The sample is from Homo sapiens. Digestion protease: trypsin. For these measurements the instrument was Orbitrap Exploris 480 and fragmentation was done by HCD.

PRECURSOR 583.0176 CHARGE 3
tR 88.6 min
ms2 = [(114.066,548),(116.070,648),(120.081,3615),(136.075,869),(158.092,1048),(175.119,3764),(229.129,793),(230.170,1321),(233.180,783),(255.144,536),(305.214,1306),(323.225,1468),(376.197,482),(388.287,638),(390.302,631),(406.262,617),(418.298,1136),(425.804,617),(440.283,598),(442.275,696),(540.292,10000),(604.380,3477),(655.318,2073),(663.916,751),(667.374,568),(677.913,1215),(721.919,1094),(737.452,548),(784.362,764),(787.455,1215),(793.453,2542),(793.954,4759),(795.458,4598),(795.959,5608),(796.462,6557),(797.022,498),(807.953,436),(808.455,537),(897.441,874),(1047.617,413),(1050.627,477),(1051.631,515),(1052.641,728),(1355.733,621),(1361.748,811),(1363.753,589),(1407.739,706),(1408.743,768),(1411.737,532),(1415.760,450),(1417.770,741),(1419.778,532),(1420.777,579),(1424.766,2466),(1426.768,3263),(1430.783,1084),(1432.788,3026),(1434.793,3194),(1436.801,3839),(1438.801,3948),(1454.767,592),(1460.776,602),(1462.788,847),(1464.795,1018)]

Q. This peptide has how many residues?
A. Residues: 9.

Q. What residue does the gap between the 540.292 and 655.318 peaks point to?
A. The distance between the peaks is 115.026, which fits the residue mass of aspartate (D), 115.027.

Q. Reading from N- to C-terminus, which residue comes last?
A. Arginine, symbol R.

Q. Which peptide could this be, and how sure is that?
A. [+304.2071]-LK[+304.2071]LEDFFAR 0.99

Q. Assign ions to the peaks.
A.
y4 540.292
y1 175.119
immonium F 120.081
b5++ 604.380
y5 655.318
tag ion 305.214
b6++ 677.913
b1 418.298
y1-NH3 158.092
y7 897.441
y2-NH3 229.129
y6 784.362
a1 390.302
b2++ 425.804
y3-NH3 376.197

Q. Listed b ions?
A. b1, b2, b5 and b6.

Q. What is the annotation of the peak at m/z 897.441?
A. m/z 897.441: y7, the last 7 residues (LEDFFAR), charge 1+.

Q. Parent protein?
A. Glucose-6-phosphate 1-dehydrogenase (G6PD, P11413), residues 96 to 104.

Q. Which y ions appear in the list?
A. y1, y4, y5, y6 and y7.